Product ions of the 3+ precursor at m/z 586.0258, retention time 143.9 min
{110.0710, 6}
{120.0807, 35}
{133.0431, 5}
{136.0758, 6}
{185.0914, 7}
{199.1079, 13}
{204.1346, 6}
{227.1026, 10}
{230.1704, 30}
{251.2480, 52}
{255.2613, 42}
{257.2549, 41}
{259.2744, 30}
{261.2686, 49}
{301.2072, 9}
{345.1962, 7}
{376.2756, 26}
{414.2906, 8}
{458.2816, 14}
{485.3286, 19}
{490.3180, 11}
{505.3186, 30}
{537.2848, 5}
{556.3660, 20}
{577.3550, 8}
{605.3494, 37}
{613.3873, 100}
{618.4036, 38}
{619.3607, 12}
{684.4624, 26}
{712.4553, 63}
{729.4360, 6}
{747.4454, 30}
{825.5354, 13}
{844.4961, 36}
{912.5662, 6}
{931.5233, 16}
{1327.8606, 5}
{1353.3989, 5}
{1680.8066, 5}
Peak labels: 376.2756: y1+ +K(tmt), 505.3186: y2+ +E, 618.4036: y3+ +L, 747.4454: y4+ +E, 844.4961: y5+ +P, 931.5233: y6+ +S, 301.2072: b1+ +(tmt)-A, 414.2906: b2+ +L, 485.3286: b3+ +A, 556.3660: b4+ +A, 613.3873: b5+ +G, 712.4553: b6+ +V, 825.5354: b7+ +I, 912.5662: b8+ +S, 729.4360: y4-H2O+, 684.4624: a6+, 185.0914: SP internal, 199.1079: PE-CO internal, 227.1026: PE internal, 230.1704: tag ion
Best candidate: (tmt)-ALAAGVISPELEK(tmt)
Posterior probability: 0.99
Modifications: a TMT 6/10/11-plex tag on the N-terminus and a TMT 6/10/11-plex tag on K13; Molecular formula: C74[13C]8H140N16[15N]2O23; Mass error: +0.4 ppm; Share of listed intensity explained: 57%; Bond coverage: 12 of 12; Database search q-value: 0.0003; Source protein: arginine--tRNA ligase (MGAL_10B089618, A0A8B6FFP7); Residues: 34-46; Order not fixed by the main ion series: none

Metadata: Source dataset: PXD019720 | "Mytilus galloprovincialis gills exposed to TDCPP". The sample was obtained from Mytilus galloprovincialis. Experimental condition: run type: fraction series; material: gills; mixed conditions: control, solvent control (acetone) and TDCPP 10 µg/L at 7 and 28 days; extract: high pH reversed-phase peptide fraction; fraction: fraction 5. Digestion: trypsin. Analysis was carried out on LTQ Orbitrap Elite.